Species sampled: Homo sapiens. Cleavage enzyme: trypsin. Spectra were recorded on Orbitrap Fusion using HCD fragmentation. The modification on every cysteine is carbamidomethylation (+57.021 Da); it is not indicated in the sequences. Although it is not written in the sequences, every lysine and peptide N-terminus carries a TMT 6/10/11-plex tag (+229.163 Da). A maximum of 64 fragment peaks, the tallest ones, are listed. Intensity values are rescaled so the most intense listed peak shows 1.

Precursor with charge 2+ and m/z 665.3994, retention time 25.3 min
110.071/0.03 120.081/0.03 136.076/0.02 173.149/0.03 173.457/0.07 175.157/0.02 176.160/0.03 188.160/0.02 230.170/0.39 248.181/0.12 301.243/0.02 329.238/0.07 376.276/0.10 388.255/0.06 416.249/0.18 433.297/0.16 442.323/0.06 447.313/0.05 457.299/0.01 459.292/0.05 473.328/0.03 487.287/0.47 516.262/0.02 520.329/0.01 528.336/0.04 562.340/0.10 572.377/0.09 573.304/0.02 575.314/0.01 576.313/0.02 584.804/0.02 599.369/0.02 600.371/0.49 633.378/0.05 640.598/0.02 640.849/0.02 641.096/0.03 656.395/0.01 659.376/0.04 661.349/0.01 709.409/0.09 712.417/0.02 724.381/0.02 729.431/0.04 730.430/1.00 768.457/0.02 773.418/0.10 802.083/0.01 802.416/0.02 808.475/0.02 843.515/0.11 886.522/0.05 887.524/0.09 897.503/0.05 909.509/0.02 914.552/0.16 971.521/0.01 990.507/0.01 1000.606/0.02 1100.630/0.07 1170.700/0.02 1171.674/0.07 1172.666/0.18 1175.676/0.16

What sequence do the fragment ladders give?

From precursor m/z 665.3994 and charge 2+, the neutral mass comes to 1328.784 Da.

Here is the y series, read from the C-terminus and starting from water plus a proton (19.018):
y1 376.276: +357.258 = K(+229.16)
y2 433.297: +57.021 = G
y3 562.340: +129.043 = E
y4 633.378: +71.038 = A
y5 730.430: +97.052 = P
y6 843.515: +113.085 = L/I
y7 914.552: +71.037 = A
Last y -> MH+ (whole peptide): 415.24 = W with the terminal +229.16

Starting from a proton (1.007), the b series reads from the N-terminus:
b1 416.249: +415.242 = W with the terminal +229.16
b2 487.287: +71.038 = A
b3 600.371: +113.084 = L/I
b5 768.457: +168.086 = tentatively A + P, order unknown
b6 897.503: +129.046 = E
From the final b ion to the full peptide (MH+, water subtracted): 414.28 = tentatively G + K(+229.16), order unknown

The peptide comes out as WAIPAEGK, calculated mass 1328.786 Da. The mass differences alone cannot distinguish L from I.

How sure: 99%
Peak identities: y1 at 376.28, y2 at 433.30, y3 at 562.34, y4 at 633.38, y5 at 730.43, y6 at 843.52, y7 at 914.55, b1 at 416.25, b2 at 487.29, b3 at 600.37, b5 at 768.46, b6 at 897.50, y5-H2O at 712.42, a1 at 388.26, a2 at 459.29, a3 at 572.38, parent-H2O²⁺ at 656.40, intact tag at 230.17